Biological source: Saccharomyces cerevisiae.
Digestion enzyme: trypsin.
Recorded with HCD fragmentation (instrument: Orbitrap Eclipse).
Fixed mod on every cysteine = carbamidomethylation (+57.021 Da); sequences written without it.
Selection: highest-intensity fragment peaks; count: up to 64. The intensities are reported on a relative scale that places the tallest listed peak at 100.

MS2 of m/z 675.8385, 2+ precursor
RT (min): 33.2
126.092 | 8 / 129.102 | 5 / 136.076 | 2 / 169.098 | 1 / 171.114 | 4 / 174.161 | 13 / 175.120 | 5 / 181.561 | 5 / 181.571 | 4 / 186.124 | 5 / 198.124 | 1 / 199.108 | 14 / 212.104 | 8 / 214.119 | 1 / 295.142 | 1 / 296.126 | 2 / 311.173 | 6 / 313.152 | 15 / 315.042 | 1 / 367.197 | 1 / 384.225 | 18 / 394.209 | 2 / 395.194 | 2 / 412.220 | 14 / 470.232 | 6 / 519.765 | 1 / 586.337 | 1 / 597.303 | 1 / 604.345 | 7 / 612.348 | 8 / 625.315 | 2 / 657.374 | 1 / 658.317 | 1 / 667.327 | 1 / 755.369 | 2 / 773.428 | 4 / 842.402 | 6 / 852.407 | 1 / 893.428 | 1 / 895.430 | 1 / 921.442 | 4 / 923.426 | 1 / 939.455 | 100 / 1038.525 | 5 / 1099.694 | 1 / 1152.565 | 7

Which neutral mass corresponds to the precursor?
1349.662 Da, found by subtracting 1.00728 from the m/z and multiplying the difference by 2.

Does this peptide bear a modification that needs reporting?
No, none to report.

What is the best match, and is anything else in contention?
TPNVPSGTSFSTR
Reliability: 99%
Other contenders: none in contention

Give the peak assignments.
171.11  a2
175.12  y1
186.12  int(NV-CO)
199.11  b2
212.10  int(PN)
214.12  int(NV)
295.14  b3-H2O
296.13  b3-NH3
311.17  int(PNV)
313.15  b3
384.23  a4
394.21  b4-H2O
395.19  b4-NH3
412.22  b4
470.23  y9 2+
519.77  y10 2+
597.30  y5
625.32  y12 2+
667.33  p-NH3 2+
755.37  y7
842.40  y8
921.44  y9-H2O
939.46  y9
1038.53  y10
1152.57  y11